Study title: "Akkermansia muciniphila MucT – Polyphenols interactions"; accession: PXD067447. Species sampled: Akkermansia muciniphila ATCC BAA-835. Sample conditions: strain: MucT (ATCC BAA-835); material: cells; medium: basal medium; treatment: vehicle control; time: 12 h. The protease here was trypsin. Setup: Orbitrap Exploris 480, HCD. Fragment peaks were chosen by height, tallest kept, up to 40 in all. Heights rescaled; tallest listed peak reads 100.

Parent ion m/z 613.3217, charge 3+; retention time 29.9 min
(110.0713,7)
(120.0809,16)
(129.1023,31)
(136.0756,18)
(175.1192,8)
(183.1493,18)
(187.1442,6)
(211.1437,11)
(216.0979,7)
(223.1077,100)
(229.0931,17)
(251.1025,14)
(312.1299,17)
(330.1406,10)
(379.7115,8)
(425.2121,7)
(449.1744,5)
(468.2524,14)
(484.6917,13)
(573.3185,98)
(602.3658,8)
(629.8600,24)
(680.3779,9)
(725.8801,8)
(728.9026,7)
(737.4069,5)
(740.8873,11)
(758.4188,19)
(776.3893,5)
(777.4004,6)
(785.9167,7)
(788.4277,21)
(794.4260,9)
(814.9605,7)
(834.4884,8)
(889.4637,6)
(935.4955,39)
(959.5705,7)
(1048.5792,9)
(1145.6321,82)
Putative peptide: SYNNTLPIFGEEKAVR
Estimated confidence: 0.99
Modified residues: none | Elemental formula: C82H128N22O26 | Theoretical neutral mass: 1836.9370 Da | Matched intensity: 77% | Backbone bonds with an ion: 9 of 15 | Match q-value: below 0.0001 | Precursor neutral mass: 1836.943 Da | Residues the ladder does not order: S1-Y2, N4-T5, G10-E11, E12-V15
Assigned peaks: 175.1192 is y1, 602.3658 is y5, 788.4277 is y7, 935.4955 is y8, 468.2524 is y8^2, 1048.5792 is y9, 1145.6321 is y10, 573.3185 is y10^2, 629.8600 is y11^2, 737.4069 is y13^2, 794.4260 is y14^2, 251.1025 is b2, 785.9167 is y14-NH3^2, 223.1077 is a2, 183.1493 is LP-CO internal, 211.1437 is LP internal, 216.0979 is NT internal, 229.0931 is NN internal, 312.1299 is NNT-H2O internal, 330.1406 is NNT internal, 120.0809 is imm(F), 136.0756 is imm(Y)